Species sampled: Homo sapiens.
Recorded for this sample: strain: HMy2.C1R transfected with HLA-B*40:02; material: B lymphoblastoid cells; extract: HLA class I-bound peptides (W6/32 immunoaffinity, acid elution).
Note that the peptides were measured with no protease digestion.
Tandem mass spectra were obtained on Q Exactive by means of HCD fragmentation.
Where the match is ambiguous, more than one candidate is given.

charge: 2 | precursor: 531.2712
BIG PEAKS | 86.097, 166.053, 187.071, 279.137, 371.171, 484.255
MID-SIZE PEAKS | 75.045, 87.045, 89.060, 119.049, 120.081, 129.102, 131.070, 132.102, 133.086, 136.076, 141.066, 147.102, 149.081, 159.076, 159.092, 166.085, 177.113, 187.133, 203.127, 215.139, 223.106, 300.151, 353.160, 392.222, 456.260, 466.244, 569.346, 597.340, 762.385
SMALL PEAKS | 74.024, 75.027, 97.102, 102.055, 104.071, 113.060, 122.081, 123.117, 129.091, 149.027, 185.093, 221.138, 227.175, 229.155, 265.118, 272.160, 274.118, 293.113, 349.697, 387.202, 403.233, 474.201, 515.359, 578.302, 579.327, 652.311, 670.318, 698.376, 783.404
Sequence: GELPSWILM(+15.99)
Reliability: high
Next best: none close
Modifications: oxidation on M9
Formula: C49H76N10O14S
Theoretical neutral mass: 1060.5263 Da
Error: +1.4 ppm
Intensity explained: 60%
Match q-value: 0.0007
Protein: ATP synthase F(0) complex subunit f, mitochondrial (ATP5MF, P56134)
Residues: 24-32
Taxon: Homo sapiens
Stretches of unproven order: G1-E2, P4-S5
Interpreted peaks:
  86.097 imm(L/I)
  102.055 imm(E)
  159.076 a2
  159.092 imm(W)
  166.053 y1
  185.093 int(PS)
  187.071 b2
  215.139 y2-CH4SO
  227.175 int(IL)
  272.160 a3
  274.118 int(SW)
  279.137 y2
  353.160 int(PSW-H2O)
  371.171 int(PSW)
  387.202 int(SWI)
  392.222 y3
  484.255 int(LPSW)
  578.302 y4
  597.340 int(PSWIL)
  652.311 b6-H2O
  670.318 b6
  762.385 y6
  783.404 b7